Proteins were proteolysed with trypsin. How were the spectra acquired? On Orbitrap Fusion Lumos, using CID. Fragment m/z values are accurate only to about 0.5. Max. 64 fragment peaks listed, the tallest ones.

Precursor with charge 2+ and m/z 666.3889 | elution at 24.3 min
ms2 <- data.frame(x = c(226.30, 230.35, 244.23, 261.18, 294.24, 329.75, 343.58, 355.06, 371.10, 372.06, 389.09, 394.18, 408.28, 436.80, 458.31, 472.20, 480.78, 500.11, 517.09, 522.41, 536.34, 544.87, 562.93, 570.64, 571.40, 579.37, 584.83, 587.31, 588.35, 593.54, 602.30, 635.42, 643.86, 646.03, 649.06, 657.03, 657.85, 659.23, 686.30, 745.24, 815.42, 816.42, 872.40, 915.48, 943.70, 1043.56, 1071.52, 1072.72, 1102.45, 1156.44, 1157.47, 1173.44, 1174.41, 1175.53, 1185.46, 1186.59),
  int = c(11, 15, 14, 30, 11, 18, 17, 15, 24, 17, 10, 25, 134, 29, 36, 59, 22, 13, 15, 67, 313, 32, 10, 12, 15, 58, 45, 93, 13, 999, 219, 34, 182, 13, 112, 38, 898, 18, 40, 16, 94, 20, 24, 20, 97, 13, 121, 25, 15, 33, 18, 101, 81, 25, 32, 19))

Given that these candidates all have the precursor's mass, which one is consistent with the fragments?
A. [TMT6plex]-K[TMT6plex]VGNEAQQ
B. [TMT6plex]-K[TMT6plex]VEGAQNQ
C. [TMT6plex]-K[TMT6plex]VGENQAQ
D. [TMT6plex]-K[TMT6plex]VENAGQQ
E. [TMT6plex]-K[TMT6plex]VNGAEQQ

B, sequence [TMT6plex]-K[TMT6plex]VEGAQNQ. Looking at matched b and y ions, we get 6 for A, 16 for B, 8 for C, 8 for D and 6 for E.

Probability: 99%
Fragment matches: y(2) = 261.18, b(1) = 587.31, b(2) = 686.30, b(3) = 815.42, b(4) = 872.40, b(4)^2 = 436.80, b(5) = 943.70, b(5)^2 = 472.20, b(6) = 1071.52, b(6)^2 = 536.34, b(7) = 1185.46, b(7)^2 = 593.54, y(3)-H2O = 371.10, b(1)+i = 588.35, b(3)+i = 816.42, b(6)+i = 1072.72, b(7)+i = 1186.59